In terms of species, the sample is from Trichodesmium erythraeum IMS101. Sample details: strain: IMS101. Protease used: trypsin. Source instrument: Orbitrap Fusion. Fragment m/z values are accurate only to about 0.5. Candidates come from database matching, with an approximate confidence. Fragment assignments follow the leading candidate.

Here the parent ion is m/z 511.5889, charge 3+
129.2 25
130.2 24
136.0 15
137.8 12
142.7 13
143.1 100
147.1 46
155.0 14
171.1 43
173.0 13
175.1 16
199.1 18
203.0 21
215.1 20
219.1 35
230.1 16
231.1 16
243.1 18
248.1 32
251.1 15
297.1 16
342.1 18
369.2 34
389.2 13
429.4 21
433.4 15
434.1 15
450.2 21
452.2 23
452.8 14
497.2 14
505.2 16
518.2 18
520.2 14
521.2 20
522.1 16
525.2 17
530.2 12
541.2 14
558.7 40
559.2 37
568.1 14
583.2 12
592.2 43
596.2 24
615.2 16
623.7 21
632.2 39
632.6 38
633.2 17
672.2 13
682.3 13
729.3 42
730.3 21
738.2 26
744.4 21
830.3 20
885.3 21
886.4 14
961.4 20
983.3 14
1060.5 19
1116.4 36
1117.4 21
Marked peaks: y1 +K = 147.1, y2 +T = 248.1, y4 +AM = 450.2, y5 +A = 521.2, y6 +A = 592.2, y7 +H = 729.3, y8 +T = 830.3, y10^2 +DN = 530.2, y11 +G = 1116.4, y11^2 = 558.7, y12^2 +F = 632.2, y13^2 +V = 682.3, b2 +AV = 171.1, y2-18 = 230.1, a2 = 143.1, a4 = 389.2, y7 isotope = 730.3, y11 isotope = 1117.4
Ranked matches: {"AVVFGDNTHAAAMTK": "high"}
Monoisotopic mass: 1531.7453 Da | Mass error: -0.3 ppm | Share of listed intensity explained: 40% | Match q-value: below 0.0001 | Taxon: Trichodesmium erythraeum | Residues the ladder does not order: A1-V2, D6-N7, A12-M13